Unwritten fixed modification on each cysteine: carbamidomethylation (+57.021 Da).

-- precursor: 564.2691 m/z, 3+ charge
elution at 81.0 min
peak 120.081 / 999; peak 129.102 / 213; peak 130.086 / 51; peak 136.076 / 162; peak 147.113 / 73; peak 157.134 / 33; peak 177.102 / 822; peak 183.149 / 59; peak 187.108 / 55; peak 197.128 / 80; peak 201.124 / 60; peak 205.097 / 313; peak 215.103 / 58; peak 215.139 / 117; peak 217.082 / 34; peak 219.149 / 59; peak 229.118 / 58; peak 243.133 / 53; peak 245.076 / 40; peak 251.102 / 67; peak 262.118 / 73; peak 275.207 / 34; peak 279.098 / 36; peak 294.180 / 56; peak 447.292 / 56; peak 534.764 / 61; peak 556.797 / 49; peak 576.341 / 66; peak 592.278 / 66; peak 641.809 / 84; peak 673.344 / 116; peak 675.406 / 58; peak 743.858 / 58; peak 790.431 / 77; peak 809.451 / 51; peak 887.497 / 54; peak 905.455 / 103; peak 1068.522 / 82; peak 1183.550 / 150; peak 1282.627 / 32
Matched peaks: y1+ = 147.11, y2+ = 275.21, y4+ = 447.29, y5+ = 576.34, y6+ = 675.41, y7+ = 790.43, y8+ = 905.46, y9+ = 1068.52, y9++ = 534.76, y10+ = 1183.55, y10++ = 592.28, y11+ = 1282.63, y11++ = 641.81, y13++ = 743.86, b2+ = 205.10, b3+ = 262.12, y1-H2O+ = 129.10, y1-NH3+ = 130.09, a2+ = 177.10, int(VD-CO) = 187.11, int(VE-CO) = 201.12, int(VD) = 215.10, int(VE) = 229.12, int(DY-CO) = 251.10, int(DY) = 279.10, Imm-F = 120.08, Imm-Y = 136.08
Candidates:
  GFGFVDYDDVETAKK [0.99]
Modifications: none
Chemical formula: C77H111N17O26
Monoisotopic mass: 1689.7886 Da
Mass error: -1.9 ppm
Matched intensity: 83%
Cleavages seen: 12 of 14
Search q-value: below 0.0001
From protein: Serine/arginine-rich splicing factor 2 (NEMVEDRAFT_v1g244349, A7SCR4)
Organism: Nematostella vectensis
Measured neutral mass: 1689.785 Da

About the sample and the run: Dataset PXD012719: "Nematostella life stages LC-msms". The biological source of the sample is Nematostella vectensis. The digest was prepared with trypsin. Which instrument and fragmentation? Q Exactive and HCD.